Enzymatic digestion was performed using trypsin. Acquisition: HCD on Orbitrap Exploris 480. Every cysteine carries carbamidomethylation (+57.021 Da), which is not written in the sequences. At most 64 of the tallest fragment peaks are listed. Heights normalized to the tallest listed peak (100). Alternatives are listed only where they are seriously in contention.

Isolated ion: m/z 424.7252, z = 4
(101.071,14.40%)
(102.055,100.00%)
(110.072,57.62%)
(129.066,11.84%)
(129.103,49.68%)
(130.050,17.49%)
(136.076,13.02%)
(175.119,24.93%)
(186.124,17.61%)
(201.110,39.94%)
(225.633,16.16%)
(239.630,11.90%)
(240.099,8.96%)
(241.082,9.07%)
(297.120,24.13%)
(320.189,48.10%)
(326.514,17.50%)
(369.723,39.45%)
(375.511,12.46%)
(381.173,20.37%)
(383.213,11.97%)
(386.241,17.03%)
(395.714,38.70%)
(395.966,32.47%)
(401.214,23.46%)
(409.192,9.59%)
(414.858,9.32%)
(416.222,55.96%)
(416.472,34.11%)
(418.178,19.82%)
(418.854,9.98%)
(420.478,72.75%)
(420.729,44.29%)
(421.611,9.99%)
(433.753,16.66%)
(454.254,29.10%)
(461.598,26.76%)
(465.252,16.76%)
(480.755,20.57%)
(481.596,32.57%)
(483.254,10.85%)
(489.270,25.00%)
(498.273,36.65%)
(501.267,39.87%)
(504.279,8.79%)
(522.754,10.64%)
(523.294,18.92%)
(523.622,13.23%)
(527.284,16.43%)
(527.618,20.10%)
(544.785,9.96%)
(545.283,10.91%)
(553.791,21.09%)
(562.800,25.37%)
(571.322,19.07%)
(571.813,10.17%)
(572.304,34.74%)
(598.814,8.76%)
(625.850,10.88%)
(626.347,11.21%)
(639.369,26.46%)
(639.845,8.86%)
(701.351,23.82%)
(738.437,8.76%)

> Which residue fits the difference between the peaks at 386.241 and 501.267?
Gap: 115.026 | Match: aspartate (D) | Residue mass: 115.027

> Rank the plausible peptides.
KGSLDAEEQVGKAHAR
Confidence in the match: 0.99
Also possible: none found

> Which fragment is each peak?
101.071 = immonium Q; 102.055 = immonium E; 110.072 = immonium H; 175.119 = y1; 186.124 = b2; 320.189 = y6²⁺; 369.723 = y7²⁺; 383.213 = y3; 386.241 = b4; 433.753 = y8²⁺; 454.254 = y4; 483.254 = b5-H2O; 489.270 = y9-H2O²⁺; 498.273 = y9²⁺; 501.267 = b5; 553.791 = y10-H2O²⁺; 562.800 = y10²⁺; 572.304 = b6; 639.369 = y6; 701.351 = b7; 738.437 = y7